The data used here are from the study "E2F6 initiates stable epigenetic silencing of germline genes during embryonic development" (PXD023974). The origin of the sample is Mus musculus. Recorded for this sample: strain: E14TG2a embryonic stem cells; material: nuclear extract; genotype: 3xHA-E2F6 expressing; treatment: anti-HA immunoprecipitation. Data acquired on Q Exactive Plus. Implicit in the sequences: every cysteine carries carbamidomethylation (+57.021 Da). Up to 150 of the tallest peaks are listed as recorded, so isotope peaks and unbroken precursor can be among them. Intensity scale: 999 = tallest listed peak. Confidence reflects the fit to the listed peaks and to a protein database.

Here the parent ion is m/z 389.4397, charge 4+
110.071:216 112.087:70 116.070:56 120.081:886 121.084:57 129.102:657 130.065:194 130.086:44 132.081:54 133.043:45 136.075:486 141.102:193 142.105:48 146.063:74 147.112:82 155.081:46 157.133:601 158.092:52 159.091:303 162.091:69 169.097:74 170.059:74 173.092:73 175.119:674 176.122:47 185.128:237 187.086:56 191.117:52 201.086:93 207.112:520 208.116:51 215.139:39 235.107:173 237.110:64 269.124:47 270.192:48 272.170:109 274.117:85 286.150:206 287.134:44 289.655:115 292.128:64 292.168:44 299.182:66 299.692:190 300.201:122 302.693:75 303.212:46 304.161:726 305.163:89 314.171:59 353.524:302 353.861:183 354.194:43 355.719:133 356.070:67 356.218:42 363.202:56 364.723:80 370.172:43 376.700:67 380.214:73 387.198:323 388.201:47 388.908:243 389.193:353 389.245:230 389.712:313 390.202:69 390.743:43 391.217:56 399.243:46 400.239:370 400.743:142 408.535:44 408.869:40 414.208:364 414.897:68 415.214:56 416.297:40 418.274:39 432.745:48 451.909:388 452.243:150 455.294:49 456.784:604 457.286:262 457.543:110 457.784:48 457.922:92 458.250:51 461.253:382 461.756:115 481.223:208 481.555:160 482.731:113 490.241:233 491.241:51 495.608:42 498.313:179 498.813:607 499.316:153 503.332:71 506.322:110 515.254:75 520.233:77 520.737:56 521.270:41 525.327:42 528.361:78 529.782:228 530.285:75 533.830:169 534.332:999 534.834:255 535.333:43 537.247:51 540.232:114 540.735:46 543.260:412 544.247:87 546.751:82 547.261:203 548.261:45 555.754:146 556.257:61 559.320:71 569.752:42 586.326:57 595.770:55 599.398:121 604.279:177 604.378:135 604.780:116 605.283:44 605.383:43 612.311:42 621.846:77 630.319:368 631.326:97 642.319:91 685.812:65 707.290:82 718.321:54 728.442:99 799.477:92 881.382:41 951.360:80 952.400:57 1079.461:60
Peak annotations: 112.087 is imm(R-NH3) | 133.043 is imm(C(cam)) | 136.075 is imm(Y) | 157.133 is a2 | 158.092 is y1-NH3 | 159.091 is imm(W) | 175.119 is y1 | 176.122 is y1 13C | 185.128 is b2 | 237.110 is y3-NH3^2+ | 286.150 is y2-H2O | 287.134 is y2-NH3 | 302.693 is b5^2+ | 304.161 is y2 | 305.163 is y2 13C | 363.202 is int. AYK | 457.543 is y10^3+ | 481.223 is y11^3+ | 481.555 is y11^3+ 13C | 490.241 is y3 | 491.241 is y3 13C | 540.232 is y8^2+ | 540.735 is y8^2+ 13C | 547.261 is y4 | 548.261 is y4 13C | 595.770 is y9-NH3^2+ | 604.279 is y9^2+ | 604.378 is b5 | 604.780 is y9^2+ 13C | 605.283 is y9^2+ 13C2 | 605.383 is b5 13C | 685.812 is y10^2+ | 707.290 is y5 | 951.360 is y7 | 1079.461 is y8
Putative IDs:
1. IAYKKEDCGWER (prob. 99%)
Mods: only the fixed ones
Chemical formula: C68H103N19O21S
Theoretical neutral mass: 1553.7297 Da
Matched intensity: 26%
Backbone bonds with an ion: 10 of 11
Taxon: Mus musculus
Residues the ladder does not order: E6-D7